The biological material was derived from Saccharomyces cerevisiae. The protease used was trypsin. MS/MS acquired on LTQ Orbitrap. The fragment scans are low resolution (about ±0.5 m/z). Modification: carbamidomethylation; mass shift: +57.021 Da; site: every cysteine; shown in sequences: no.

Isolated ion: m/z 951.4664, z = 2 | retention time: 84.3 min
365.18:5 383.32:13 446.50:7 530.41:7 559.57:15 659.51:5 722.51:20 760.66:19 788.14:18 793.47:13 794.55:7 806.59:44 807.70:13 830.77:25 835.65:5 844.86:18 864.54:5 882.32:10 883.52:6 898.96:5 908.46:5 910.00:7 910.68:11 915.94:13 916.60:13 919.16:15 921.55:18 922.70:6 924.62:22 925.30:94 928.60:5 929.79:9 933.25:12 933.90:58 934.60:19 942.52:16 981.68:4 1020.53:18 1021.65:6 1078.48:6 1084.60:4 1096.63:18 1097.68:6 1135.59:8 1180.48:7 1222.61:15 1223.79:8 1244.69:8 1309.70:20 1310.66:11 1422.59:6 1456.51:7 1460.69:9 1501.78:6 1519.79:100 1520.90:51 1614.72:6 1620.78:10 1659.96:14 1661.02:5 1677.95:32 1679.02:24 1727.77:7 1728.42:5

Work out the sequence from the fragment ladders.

Precursor m/z = 951.4664, charge = 2+, neutral mass = 1900.918 Da.

The y-ion series, read from the C-terminus, with a start of 19.018 (water plus a proton):
y 530.41: +511.39 = a gap, left open
y 659.51: +129.10 = E
y 806.59: +147.08 = F
y 921.55: +114.96 = D
y 1020.53: +98.98 = V
y 1135.59: +115.06 = D
y 1222.61: +87.02 = S
y 1309.70: +87.09 = S
y 1422.59: +112.89 = L/I
y 1519.79: +97.20 = P
y 1620.78: +100.99 = T
y 1677.95: +57.17 = G
Intact peptide (MH+) less the final y ion: 223.98 = a gap that could be H + S

b ions, from the N-terminus, starting at a proton (1.007):
b 383.32: +382.31 = a gap, left open
b 882.32: +499.00 = a gap, left open
b 981.68: +99.36 = V
b 1096.63: +114.95 = D
b 1614.72: +518.09 = a gap, left open
b 1727.77: +113.05 = L/I
Remaining mass between the last b ion and MH+ - H2O: 156.14 = R

Given the precursor mass, the b ion at 1614.72 and the y ion at 530.41 break bonds that are 242.20 apart: a gap that could be E + L/I, or K/Q + N

Result: [gap 223.98]GTPLSSDVDFE[gap 242.20]LR, incomplete where a mass is shown. L stands for leucine or isoleucine, which have the same mass.

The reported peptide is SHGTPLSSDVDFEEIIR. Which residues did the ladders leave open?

The gap of 223.98 is SH, calculated 224.091.
The gap of 242.20 is EI, calculated 242.127.
Whole peptide: calculated 1900.917 Da, measured 1900.918.

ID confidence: 0.99
Peak labels: 530.41 -> y4, 659.51 -> y5 +E, 806.59 -> y6 +F, 921.55 -> y7 +D, 1020.53 -> y8 +V, 1135.59 -> y9 +D, 1222.61 -> y10 +S, 1309.70 -> y11 +S, 1422.59 -> y12 +L, 1519.79 -> y13 +P, 760.66 -> y13^2, 1620.78 -> y14 +T, 1677.95 -> y15 +G, 383.32 -> b4, 882.32 -> b9, 981.68 -> b10 +V, 1096.63 -> b11 +D, 1614.72 -> b15, 1727.77 -> b16 +I, 559.57 -> y9-18^2, 1659.96 -> y15-18, 830.77 -> y15-18^2, 365.18 -> b4-18, 1078.48 -> b11-18, 942.52 -> p-18^2, 807.70 -> y6 M+1, 883.52 -> b9 M+1, 922.70 -> y7 M+1, 1021.65 -> y8 M+1, 1097.68 -> b11 M+1, 1223.79 -> y10 M+1, 1310.66 -> y11 M+1, 1520.90 -> y13 M+1, 1679.02 -> y15 M+1